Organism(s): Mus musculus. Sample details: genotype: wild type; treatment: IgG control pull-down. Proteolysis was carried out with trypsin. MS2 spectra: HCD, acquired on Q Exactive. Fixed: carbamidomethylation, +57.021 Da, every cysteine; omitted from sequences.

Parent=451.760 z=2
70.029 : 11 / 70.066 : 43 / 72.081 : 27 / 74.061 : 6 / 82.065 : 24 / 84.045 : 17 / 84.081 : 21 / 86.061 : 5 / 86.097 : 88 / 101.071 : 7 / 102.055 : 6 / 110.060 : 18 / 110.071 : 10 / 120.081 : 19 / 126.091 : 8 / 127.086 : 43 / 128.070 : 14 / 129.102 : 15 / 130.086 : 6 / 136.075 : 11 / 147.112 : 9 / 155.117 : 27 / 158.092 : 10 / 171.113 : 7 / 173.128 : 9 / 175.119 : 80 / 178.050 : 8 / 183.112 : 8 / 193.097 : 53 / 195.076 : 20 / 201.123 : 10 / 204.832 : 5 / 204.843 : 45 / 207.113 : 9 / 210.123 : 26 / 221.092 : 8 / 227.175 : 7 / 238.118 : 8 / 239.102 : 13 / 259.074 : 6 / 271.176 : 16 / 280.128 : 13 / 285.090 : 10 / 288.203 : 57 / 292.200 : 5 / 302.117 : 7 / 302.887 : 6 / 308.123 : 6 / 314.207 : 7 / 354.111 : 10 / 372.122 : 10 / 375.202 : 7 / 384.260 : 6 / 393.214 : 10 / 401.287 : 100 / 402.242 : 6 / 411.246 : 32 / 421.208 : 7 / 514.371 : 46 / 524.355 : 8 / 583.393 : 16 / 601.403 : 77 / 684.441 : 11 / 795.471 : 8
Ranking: {"[Delta:H(2)C(2)]-QM[Oxidation]SLLLR": "90%"}
Theoretical neutral mass: 901.5055 Da; Bond coverage: 5 of 6; Observed mass: 901.505 Da; Stretches of unproven order: Q1-M2
Fragment annotation:
| m/z | ion |
|---|---|
| 84.045 | imm Q-NH3 |
| 86.097 | imm L/I |
| 101.071 | imm Q |
| 127.086 | a1 |
| 158.092 | y1-NH3 |
| 173.128 | internal-SL-CO |
| 175.119 | y1 |
| 183.112 | internal-SL-H2O |
| 201.123 | internal-SL |
| 227.175 | internal-LL |
| 238.118 | b2-CH4SO |
| 271.176 | y2-NH3 |
| 285.090 | b2-NH3 |
| 288.203 | y2 |
| 292.200 | y5-H2O²⁺ |
| 302.117 | b2 |
| 314.207 | internal-SLL |
| 372.122 | b3-NH3 |
| 384.260 | y3-NH3 |
| 401.287 | y3 |
| 514.371 | y4 |
| 583.393 | y5-H2O |
| 601.403 | y5 |
| 684.441 | y6-CH4SO |